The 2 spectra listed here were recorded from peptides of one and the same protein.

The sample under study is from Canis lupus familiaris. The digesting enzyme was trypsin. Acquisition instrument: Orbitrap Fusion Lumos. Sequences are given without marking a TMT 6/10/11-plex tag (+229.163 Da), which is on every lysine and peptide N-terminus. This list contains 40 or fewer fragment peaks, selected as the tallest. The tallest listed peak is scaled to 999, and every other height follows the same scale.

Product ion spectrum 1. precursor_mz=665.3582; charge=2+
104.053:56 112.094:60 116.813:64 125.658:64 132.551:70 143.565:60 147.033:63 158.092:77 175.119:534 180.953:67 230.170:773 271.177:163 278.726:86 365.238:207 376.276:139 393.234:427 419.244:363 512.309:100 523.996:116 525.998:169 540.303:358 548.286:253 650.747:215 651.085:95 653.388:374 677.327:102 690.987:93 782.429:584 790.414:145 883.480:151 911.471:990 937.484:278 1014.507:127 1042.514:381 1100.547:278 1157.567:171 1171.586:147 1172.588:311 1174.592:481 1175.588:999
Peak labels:
m/z 175.119: y1 +R
m/z 419.244: y3 +MI
m/z 548.286: y4 +E
m/z 677.327: y5 +E
m/z 790.414: y6 +I
m/z 937.484: y7 +F
m/z 393.234: b1 +Y
m/z 540.303: b2 +F
m/z 653.388: b3 +I
m/z 782.429: b4 +E
m/z 911.471: b5 +E
m/z 1042.514: b6 +M
m/z 158.092: y1-NH3
m/z 271.177: y2-NH3
m/z 365.238: a1
m/z 512.309: a2
m/z 883.480: a5
m/z 104.053: Imm-M
m/z 230.170: intact tag
Top candidate: YFIEEMIR (confidence 0.99)

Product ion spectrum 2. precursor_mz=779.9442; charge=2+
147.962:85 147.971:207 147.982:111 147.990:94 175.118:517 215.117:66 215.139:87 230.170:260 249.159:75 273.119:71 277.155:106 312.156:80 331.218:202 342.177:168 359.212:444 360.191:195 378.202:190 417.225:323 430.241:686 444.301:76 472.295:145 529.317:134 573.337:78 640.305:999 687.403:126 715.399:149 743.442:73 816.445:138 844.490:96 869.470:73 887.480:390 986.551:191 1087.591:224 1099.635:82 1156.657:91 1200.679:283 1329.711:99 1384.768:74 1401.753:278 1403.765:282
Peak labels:
m/z 175.118: y1 +R
m/z 573.337: y5
m/z 743.442: y7 +AV
m/z 844.490: y8 +T
m/z 1087.591: y10 +GW
m/z 1200.679: y11 +L
m/z 359.212: b1 +E
m/z 472.295: b2 +L
m/z 529.317: b3 +G
m/z 715.399: b4 +W
m/z 816.445: b5 +T
m/z 887.480: b6 +A
m/z 986.551: b7 +V
m/z 1099.635: b8 +L
m/z 1156.657: b9 +G
m/z 1384.768: b11 +LD
m/z 273.119: y2-NH3
m/z 869.470: b6-H2O
m/z 331.218: a1
m/z 444.301: a2
m/z 687.403: a4
m/z 230.170: intact tag
Top candidate: ELGWTAVLGLDR (confidence 0.99)

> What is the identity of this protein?
UDP-glucose 4-epimerase (GALE, A0A8C0PQ77).

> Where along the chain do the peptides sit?
YFIEEMIR (178-185), ELGWTAVLGLDR (333-344).

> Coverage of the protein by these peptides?
Sequence coverage is 5% (20 of 364 residues).